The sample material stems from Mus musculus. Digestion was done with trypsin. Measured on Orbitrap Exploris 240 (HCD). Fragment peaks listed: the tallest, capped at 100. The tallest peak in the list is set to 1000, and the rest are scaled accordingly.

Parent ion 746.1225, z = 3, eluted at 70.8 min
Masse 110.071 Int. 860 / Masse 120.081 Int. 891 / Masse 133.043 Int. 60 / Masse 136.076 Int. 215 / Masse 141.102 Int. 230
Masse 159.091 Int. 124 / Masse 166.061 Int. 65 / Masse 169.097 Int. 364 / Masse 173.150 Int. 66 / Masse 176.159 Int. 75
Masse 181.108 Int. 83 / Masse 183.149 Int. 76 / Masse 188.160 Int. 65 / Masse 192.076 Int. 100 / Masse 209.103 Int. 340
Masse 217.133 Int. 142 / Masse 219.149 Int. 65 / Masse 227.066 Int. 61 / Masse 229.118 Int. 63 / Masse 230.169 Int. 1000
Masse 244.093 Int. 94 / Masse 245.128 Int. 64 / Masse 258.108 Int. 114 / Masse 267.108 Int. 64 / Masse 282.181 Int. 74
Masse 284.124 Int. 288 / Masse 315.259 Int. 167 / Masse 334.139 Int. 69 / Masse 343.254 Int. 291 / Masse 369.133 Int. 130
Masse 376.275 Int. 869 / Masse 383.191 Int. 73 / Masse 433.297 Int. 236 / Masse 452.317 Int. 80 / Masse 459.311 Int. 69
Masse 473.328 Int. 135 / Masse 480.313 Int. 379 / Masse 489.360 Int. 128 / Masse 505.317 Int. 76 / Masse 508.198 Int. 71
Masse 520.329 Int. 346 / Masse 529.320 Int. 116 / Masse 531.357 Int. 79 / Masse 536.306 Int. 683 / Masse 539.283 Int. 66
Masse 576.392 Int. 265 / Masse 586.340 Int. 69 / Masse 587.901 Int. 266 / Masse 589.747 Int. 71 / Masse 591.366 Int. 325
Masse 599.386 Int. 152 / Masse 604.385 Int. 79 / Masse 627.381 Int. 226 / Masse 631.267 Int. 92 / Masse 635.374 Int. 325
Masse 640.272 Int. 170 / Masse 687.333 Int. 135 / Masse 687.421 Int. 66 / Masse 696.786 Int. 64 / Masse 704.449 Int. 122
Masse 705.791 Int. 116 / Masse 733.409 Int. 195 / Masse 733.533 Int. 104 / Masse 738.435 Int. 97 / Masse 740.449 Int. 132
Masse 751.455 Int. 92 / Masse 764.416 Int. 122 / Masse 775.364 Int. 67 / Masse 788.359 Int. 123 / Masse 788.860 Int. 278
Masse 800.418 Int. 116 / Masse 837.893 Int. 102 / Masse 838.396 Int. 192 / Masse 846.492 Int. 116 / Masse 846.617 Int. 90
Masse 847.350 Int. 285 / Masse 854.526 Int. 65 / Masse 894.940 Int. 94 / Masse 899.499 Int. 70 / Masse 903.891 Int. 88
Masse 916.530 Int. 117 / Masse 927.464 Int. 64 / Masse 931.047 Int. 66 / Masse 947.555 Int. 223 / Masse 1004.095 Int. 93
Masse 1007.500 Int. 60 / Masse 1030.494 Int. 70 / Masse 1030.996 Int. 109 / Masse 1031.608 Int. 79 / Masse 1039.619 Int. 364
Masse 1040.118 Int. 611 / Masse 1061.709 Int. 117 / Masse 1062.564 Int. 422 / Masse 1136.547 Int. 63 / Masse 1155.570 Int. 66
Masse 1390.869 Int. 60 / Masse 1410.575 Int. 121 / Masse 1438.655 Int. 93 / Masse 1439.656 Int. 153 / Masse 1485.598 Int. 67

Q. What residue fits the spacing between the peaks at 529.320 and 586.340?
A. Peak-to-peak difference 57.020; matches glycine (G), residue mass 57.021.

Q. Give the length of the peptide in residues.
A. The peptide is 14 residues long.

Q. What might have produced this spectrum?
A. (tmt)-IGEGFLTDLSQLK(tmt)K(tmt)
Est. probability: 0.99
Not ruled out: nothing close

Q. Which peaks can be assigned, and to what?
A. 376.275 [y(1)], 733.533 [y(2)], 846.617 [y(3)], 1061.709 [y(5)], 531.357 [y(5)^2], 587.901 [y(6)^2], 1390.869 [y(8)], 854.526 [y(11)^2], 343.254 [b(1)], 529.320 [b(3)], 586.340 [b(4)], 733.409 [b(5)], 846.492 [b(6)], 1062.564 [b(8)], 931.047 [b(13)^2], 687.421 [y(8)-17^2], 315.259 [a(1)], 740.449 [prec-17^3], 244.093 [internal GEG], 334.139 [internal EGF], 120.081 [imm(F)], 230.169 [intact tag]

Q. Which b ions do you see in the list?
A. b1, b3, b4, b5, b6, b8 and b13.

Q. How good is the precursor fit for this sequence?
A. The theoretical m/z is 746.1222, which gives an error of +0.4 ppm.

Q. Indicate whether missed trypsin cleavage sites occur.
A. 1 found, after K13.

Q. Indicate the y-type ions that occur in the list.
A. y1, y2, y3, y5, y6, y8 and y11.